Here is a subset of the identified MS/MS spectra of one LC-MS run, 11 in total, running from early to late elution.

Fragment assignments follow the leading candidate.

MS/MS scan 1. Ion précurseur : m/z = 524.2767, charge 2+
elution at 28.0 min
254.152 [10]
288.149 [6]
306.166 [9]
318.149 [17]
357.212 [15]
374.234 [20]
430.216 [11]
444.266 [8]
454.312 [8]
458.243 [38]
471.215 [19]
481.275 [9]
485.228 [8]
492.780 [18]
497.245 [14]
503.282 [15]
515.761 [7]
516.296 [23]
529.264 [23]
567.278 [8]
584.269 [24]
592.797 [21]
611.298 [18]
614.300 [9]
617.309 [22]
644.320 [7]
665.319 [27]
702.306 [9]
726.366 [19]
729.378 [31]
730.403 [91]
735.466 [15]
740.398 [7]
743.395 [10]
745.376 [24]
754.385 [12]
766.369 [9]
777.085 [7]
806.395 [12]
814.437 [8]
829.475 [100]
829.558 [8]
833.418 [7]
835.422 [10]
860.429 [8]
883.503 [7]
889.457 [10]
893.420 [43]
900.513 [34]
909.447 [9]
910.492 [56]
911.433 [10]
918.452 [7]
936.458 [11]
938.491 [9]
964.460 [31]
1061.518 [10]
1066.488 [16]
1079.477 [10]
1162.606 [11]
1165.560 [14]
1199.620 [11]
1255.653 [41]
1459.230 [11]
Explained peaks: y3 +QVK = 374.234; y4 +E = 503.282; y6 +LN = 730.403; y7 +V = 829.475; y8 +A = 900.513; b3 +M[Oxidation]AV = 318.149; y3-NH3 = 357.212; y8-NH3 = 883.503; b5-CH4SO = 481.275; prec-NH3 2+ = 515.761; int. NEQV = 471.215
Ranked matches: {"M[Oxidation]AVLNEQVK": "secure"}
Modifications: oxidation on M1; Matched intensity: 29%; Cleavages seen: 5 of 8; Residues the ladder does not order: L4-N5, Q7-K9

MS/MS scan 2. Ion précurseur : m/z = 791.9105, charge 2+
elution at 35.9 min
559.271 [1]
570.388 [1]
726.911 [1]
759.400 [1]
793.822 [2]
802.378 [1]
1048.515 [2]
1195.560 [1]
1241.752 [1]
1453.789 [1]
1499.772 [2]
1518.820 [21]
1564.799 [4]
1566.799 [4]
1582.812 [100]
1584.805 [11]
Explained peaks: b7 = 802.378; b9 +FV = 1048.515; b10 +M[Oxidation] = 1195.560
Ranked matches: {"RTTAENEFVM[Oxidation]LKK": "probable"}
Modifications: oxidation on M10; Matched intensity: 3%; Cleavages seen: 3 of 12; Residues the ladder does not order: R1-E7, F8-V9, L11-K13

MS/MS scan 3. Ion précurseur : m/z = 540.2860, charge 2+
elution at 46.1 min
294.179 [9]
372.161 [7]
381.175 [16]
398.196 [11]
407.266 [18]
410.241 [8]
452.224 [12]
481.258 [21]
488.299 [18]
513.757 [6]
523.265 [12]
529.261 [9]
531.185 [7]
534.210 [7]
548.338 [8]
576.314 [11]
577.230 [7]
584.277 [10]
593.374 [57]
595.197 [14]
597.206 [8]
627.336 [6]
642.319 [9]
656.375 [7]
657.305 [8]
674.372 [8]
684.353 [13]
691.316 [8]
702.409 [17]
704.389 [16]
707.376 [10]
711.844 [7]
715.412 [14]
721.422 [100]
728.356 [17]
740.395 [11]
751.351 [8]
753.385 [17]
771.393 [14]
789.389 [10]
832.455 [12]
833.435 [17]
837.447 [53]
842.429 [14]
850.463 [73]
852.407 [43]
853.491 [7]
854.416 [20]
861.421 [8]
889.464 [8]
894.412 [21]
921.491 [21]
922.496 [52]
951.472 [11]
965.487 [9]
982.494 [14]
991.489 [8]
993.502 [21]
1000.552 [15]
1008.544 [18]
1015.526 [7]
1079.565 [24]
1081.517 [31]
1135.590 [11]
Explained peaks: y2 +FK = 294.179; y3 +L = 407.266; y5 +SV = 593.374; y6 +Q = 721.422; y7 +E = 850.463; y8 +A = 921.491; y9 +S = 1008.544; y6-NH3 = 704.389; y7-H2O = 832.455; y7-NH3 = 833.435; prec = 1079.565
Ranked matches: {"ASAEQSVLFK": "secure"}
Modifications: none; Matched intensity: 33%; Cleavages seen: 7 of 9; Residues the ladder does not order: S6-V7, F9-K10

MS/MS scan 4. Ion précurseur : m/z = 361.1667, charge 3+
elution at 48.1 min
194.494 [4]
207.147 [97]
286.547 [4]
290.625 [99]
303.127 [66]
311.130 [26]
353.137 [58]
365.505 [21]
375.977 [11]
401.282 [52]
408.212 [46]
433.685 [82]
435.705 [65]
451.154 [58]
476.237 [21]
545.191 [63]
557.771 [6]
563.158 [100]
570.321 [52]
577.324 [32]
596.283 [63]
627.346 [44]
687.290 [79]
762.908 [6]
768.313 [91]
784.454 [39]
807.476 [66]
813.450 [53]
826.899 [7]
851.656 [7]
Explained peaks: y6 = 768.313; b6 = 687.290
Ranked matches: {"DVVM[Oxidation]EPTM[Oxidation]K": "probable"}
Modifications: oxidation on M4 and oxidation on M8; Matched intensity: 12%; Cleavages seen: 2 of 8; Residues the ladder does not order: D1-V3, M4-P6, T7-K9

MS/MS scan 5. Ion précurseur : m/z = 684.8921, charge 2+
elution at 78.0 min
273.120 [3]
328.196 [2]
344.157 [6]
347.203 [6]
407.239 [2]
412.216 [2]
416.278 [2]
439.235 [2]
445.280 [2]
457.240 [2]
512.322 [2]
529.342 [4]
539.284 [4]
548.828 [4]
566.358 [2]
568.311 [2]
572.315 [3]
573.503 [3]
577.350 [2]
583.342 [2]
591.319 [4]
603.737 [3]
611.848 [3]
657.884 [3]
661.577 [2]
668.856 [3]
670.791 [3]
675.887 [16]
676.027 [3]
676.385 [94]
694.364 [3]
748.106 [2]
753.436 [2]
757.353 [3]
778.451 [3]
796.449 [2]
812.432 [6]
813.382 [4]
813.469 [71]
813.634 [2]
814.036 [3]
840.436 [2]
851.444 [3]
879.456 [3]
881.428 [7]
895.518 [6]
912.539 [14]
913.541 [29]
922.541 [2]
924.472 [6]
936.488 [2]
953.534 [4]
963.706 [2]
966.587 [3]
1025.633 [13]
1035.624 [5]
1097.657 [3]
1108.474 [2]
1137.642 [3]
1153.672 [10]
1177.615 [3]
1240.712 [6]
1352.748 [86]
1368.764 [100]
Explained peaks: y5 = 529.342; y7 +HF = 813.469; y7 2+ = 407.239; y8 +V = 912.539; y9 +I = 1025.633; y10 2+ +A = 548.828; y11 +G = 1153.672; y11 2+ = 577.350; y12 +S = 1240.712; b3 +QSG = 273.120; b4 +A = 344.157; b5 +I = 457.240; b8 +VHF = 840.436; b9 +I = 953.534; b11 +AL = 1137.642; y3-NH3 = 328.196; y5-NH3 = 512.322; y7-NH3 = 796.449; y8-NH3 = 895.518; y12-H2O 2+ = 611.848; b5-H2O = 439.235; b6-NH3 = 539.284; b8-NH3 2+ = 412.216; b9-NH3 = 936.488; b12-NH3 = 1177.615; prec-H2O 2+ = 675.887; prec-NH3 2+ = 676.385; prec = 1368.764; int. FIAL = 445.280
Ranked matches: {"QSGAIVHFIALGR": "secure"}
Modifications: none; Matched intensity: 64%; Cleavages seen: 9 of 12; Residues the ladder does not order: H7-F8, A10-L11, G12-R13

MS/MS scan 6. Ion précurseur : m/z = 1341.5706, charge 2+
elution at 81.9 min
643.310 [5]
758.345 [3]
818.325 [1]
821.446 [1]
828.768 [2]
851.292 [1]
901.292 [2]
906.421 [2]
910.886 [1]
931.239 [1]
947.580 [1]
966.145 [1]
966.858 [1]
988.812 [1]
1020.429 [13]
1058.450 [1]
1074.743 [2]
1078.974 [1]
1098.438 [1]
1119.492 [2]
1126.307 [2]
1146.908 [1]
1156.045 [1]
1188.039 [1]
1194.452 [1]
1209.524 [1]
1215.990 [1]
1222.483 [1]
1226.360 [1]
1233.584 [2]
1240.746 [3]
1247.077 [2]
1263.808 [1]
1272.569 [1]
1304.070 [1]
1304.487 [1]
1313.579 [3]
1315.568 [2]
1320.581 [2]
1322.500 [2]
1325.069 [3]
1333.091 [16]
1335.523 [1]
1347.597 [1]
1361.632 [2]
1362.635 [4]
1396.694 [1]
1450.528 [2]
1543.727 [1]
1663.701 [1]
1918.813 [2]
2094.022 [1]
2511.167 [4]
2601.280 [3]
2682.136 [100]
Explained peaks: y5 = 643.310; y6 +D = 758.345; y8 +DF = 1020.429; y9 +V = 1119.492; y11 +EL = 1361.632; b12 = 1450.528; b11-NH3 = 1304.487
Ranked matches: {"EVEETDEM[Oxidation]DQVELVDFDPNQER": "probable"}
Modifications: oxidation on M8; Matched intensity: 13%; Cleavages seen: 6 of 21; Residues the ladder does not order: E1-V11, D15-F16, P18-R22

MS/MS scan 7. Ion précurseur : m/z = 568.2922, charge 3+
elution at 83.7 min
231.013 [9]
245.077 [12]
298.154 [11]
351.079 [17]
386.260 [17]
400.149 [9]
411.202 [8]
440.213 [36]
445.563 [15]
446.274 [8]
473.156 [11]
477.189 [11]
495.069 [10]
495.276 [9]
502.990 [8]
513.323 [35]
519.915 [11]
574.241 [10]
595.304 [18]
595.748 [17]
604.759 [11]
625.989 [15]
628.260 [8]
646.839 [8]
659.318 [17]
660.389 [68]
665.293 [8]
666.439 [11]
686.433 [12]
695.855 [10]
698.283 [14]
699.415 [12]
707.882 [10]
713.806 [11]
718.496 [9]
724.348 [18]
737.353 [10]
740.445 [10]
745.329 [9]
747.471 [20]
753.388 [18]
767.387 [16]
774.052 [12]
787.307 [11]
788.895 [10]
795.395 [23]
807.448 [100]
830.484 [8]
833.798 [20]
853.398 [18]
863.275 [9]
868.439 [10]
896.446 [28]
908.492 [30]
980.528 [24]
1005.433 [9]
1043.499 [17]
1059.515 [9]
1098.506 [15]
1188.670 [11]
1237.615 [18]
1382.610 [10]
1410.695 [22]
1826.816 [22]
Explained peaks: y4 = 513.323; y5 +F = 660.389; y6 +F = 807.448; y7 +T = 908.492; b5 = 595.304; b5 2+ = 298.154; b6 +E = 724.348; b7 +A = 795.395; b8 +T = 896.446; b9 +F = 1043.499; y10-H2O = 1237.615; b8-NH3 2+ = 440.213; a7 = 767.387; a8 = 868.439
Ranked matches: {"RHPGFEATFFQLPR": "probable"}
Modifications: none; Matched intensity: 41%; Cleavages seen: 6 of 13; Residues the ladder does not order: R1-F5, Q11-R14

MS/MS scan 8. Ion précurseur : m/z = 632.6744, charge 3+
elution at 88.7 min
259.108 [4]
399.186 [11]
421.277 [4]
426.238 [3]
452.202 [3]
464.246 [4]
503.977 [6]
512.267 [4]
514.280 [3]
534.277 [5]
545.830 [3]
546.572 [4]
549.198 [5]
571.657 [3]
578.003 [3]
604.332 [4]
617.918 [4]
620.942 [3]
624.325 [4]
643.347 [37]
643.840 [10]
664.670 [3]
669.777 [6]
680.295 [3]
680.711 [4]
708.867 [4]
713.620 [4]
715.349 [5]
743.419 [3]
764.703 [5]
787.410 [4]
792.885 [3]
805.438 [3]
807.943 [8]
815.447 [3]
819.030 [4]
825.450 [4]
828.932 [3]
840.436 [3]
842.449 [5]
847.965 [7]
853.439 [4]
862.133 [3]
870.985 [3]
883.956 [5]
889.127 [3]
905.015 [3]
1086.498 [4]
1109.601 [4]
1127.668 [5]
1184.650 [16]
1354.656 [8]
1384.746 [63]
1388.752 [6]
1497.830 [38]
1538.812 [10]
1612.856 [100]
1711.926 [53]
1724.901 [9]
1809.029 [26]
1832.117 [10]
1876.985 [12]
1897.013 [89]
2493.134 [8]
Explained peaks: y12 2+ = 643.347; y13 +V = 1384.746; y14 +I = 1497.830; y15 +D = 1612.856; y16 +V = 1711.926; b4 = 399.186; b5 +I = 512.267; y10-H2O = 1109.601
Ranked matches: {"SPVDIVTGGISPVRDLDR": "probable"}
Modifications: none; Matched intensity: 45%; Cleavages seen: 5 of 17; Residues the ladder does not order: S1-P2, T7-R18

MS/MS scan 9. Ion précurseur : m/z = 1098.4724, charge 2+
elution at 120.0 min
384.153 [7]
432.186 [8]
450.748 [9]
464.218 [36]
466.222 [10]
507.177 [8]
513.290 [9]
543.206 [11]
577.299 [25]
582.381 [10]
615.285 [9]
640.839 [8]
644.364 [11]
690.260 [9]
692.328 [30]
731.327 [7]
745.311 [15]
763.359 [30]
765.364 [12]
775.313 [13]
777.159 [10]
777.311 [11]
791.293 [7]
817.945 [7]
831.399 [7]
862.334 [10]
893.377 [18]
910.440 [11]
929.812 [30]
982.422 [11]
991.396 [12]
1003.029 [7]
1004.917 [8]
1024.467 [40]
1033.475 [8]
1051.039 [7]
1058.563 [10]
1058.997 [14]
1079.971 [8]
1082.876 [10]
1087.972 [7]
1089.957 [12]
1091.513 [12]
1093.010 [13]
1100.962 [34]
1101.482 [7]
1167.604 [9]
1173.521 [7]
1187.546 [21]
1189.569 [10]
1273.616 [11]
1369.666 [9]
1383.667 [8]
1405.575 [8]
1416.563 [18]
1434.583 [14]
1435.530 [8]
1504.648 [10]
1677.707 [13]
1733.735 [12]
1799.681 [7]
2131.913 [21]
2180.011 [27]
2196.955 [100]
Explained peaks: y4 = 464.218; y5 +I = 577.299; y6 +D = 692.328; y7 +A = 763.359; y8 +F = 910.440; y9 +N = 1024.467; y10 +Y = 1187.546; b8 = 775.313; b9 +S = 862.334; b14 = 1504.648; y15-NH3 = 1733.735; b6-H2O = 543.206; b10-H2O = 991.396; b13-NH3 = 1416.563; prec-NH3 2+ = 1089.957
Ranked matches: {"ETASGDVDSFYNFADIQM[Oxidation]GI": "probable"}
Modifications: oxidation on M18; Matched intensity: 31%; Cleavages seen: 9 of 19; Residues the ladder does not order: E1-D8, Q17-I20

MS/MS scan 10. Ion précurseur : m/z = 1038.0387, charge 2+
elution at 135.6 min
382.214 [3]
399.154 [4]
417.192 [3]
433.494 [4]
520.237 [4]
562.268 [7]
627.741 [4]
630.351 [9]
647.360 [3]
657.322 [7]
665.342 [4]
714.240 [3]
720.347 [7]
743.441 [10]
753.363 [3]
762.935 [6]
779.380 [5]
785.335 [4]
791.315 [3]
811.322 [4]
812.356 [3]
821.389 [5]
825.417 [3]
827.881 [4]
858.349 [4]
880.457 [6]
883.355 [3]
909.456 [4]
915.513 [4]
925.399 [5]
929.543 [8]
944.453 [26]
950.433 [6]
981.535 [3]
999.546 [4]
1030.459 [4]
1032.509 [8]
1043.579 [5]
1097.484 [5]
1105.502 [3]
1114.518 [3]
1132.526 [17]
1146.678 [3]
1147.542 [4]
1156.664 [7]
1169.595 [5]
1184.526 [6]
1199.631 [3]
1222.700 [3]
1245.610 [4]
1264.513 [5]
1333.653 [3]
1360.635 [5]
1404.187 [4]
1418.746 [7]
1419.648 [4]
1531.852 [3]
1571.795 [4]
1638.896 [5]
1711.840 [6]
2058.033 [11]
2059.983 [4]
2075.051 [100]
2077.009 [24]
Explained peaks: y5 = 630.351; y6 +I = 743.441; y8 +SV = 929.543; y9 +N = 1043.579; y10 +L = 1156.664; y12 +DF = 1418.746; y13 +I = 1531.852; b6 = 657.322; b9 +DFL = 1032.509; b4-NH3 = 399.154
Ranked matches: {"AQESQIDFLNSVIVDLQR": "probable"}
Modifications: none; Matched intensity: 15%; Cleavages seen: 7 of 17; Residues the ladder does not order: A1-Q5, D7-F8, S11-V12, V14-R18

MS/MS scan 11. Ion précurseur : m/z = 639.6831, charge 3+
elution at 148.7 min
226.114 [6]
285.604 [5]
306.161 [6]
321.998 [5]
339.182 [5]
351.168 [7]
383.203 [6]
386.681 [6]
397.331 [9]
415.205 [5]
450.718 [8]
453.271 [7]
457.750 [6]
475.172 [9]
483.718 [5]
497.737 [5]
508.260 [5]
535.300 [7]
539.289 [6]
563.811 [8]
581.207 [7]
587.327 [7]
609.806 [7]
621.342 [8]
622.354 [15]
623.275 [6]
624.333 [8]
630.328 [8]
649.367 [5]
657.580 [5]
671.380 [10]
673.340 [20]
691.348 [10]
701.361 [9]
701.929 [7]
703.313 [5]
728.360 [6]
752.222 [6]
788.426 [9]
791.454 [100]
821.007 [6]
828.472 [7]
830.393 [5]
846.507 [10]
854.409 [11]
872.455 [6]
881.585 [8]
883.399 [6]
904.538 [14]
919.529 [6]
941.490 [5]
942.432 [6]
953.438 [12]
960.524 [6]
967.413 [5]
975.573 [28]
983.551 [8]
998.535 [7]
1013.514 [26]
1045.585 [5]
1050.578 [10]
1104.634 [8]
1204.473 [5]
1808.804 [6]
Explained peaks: y3 +WFR = 508.260; y4 +L = 621.342; y6 +GL = 791.454; y7 +L = 904.538; y8 +A = 975.573; b6 2+ = 351.168; b9 +LQA = 1013.514; b10 2+ +L = 563.811; int. REP = 383.203
Ranked matches: {"GNREPFLQALGLLWFR": "probable"}
Modifications: none; Matched intensity: 34%; Cleavages seen: 6 of 15; Residues the ladder does not order: G1-F6, L7-Q8, G11-L12, W14-R16

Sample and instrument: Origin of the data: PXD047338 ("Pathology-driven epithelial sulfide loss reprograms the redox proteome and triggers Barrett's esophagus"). Sample: Homo sapiens. Enzyme used for proteolysis: trypsin. The peptides were measured on timsTOF Pro 2.